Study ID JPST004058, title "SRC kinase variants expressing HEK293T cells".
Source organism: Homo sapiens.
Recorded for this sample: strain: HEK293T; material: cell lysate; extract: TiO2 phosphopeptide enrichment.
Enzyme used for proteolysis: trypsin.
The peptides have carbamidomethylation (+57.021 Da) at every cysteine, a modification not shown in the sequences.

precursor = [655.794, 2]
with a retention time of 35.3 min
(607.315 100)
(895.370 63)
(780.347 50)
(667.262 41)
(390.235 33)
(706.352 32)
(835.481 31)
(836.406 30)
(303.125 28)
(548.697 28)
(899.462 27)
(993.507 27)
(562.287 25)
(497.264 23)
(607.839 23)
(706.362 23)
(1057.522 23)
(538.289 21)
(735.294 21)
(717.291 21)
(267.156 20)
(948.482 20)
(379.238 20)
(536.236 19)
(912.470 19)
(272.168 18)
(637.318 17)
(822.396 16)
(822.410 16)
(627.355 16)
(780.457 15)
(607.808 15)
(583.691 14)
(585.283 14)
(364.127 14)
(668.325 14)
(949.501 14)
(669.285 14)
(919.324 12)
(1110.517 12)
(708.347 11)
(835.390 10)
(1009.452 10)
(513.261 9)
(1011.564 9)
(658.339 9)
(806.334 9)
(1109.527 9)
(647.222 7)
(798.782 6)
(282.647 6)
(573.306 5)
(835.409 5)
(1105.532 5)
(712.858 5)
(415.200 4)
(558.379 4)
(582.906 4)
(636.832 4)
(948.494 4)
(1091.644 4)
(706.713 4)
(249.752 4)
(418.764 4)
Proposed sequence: SNTIDLPMS(ph)PR
Confidence: near certain, 99%
Could also be: none in contention
Molecular formula: C51H88N15O21PS | Monoisotopic mass: 1309.5738 Da | Bond coverage: 6 of 10 | Protein match: Signal transducer and activator of transcription 3 (STAT3, P40763) | Species: Homo sapiens | Residues the ladder does not order: S1-N2, P7-S9, P10-R11
Fragment annotation:
272.17: y2
303.13: b3
667.26: y5
780.35: y6
895.37: y7
1109.53: y9